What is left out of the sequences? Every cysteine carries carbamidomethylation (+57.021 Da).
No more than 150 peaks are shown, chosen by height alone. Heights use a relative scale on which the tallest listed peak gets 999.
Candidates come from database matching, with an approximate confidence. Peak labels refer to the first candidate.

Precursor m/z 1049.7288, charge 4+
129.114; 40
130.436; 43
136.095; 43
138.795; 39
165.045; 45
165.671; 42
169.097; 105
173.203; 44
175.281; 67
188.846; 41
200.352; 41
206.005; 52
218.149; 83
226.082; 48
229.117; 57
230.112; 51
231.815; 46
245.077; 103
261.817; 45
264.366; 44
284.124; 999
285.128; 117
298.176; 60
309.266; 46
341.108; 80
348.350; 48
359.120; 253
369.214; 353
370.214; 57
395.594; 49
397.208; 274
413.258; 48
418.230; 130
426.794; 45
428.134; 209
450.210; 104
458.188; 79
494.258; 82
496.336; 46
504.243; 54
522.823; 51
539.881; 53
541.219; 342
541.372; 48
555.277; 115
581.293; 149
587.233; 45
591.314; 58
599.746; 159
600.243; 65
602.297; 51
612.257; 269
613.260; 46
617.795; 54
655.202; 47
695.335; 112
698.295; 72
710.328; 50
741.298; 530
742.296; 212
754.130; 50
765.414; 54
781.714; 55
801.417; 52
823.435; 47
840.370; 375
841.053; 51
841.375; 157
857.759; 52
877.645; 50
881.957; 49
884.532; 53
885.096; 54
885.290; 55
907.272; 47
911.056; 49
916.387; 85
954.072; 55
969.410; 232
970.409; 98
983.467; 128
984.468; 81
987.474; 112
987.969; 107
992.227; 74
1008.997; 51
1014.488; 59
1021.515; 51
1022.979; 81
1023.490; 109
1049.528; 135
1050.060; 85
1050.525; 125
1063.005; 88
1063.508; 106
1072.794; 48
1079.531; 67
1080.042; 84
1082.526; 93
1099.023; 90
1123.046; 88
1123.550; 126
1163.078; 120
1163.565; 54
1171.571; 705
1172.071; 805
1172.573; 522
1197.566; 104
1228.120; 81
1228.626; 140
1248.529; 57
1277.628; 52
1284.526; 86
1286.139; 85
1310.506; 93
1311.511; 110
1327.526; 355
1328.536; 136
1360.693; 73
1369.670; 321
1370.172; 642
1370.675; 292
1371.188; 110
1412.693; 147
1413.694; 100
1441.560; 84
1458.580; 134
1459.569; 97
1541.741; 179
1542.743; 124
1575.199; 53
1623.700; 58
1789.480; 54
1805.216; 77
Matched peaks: 169.097 internal PA | 218.149 y2 | 229.117 internal EV | 245.077 internal DE | 284.124 internal PAD | 285.128 internal PAD+i | 298.176 internal LPS | 341.108 internal END-H2O | 359.120 internal END | 369.214 internal PSLA | 370.214 internal PSLA+i | 397.208 internal PADL | 418.230 y4 | 428.134 b3 | 458.188 internal VEND | 494.258 internal PADLP | 541.219 b4 | 555.277 internal PSLAAD | 581.293 y5 | 599.746 b10²⁺ | 600.243 b10²⁺+i | 612.257 b5 | 613.260 b5+i | 695.335 y6 | 741.298 b6 | 742.296 b6+i | 823.435 y7 | 840.370 b7 | 841.375 b7+i | 969.410 b8 | 970.409 b8+i | 983.467 y8 | 984.468 y8+i | 987.474 y17²⁺ | 987.969 y17²⁺+i | 1014.488 y18-NH3²⁺ | 1022.979 y18²⁺ | 1079.531 y19²⁺ | 1080.042 y19²⁺+i | 1082.526 y9 | 1123.046 y20²⁺ | 1123.550 y20²⁺+i | 1163.078 y21-NH3²⁺ | 1171.571 y21²⁺ | 1172.071 y21²⁺+i | 1172.573 y21²⁺+2i | 1197.566 y10 | 1228.120 y22²⁺ | 1228.626 y22²⁺+i | 1310.506 b11-NH3 | 1311.511 b11-NH3+i | 1327.526 b11 | 1328.536 b11+i | 1360.693 y25-H2O²⁺ | 1369.670 y25²⁺ | 1370.172 y25²⁺+i | 1370.675 y25²⁺+2i | 1371.188 y25²⁺+3i | 1412.693 y12 | 1413.694 y12+i | 1441.560 b12-NH3 | 1458.580 b12 | 1541.741 y13 | 1542.743 y13+i
Candidate sequences:
1. (+43.01)-SHCIAEVENDEMPADLPSLAADFVESKDVCKNYAEAK (0.99)
Chemical formula: C177H275N47O65S3
Error: +1.0 ppm
Matched intensity: 75%
From protein: Albumin (ALB, P02768)
Species: Homo sapiens
Stretches of unproven order: S1-C3, N9-D10, P13-D15, A21-V24, S26-K27, A34-E35, A36-K37

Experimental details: Origin (species): Homo sapiens. The sample: clinical group: histologically normal; time: fetal; material: ovary; extract: basic reversed-phase peptide fractionation; method: basic reversed-phase fractionation, LTQ Orbitrap Elite; fraction: 08. Peptides were generated by digestion with trypsin. The fragments were produced by HCD.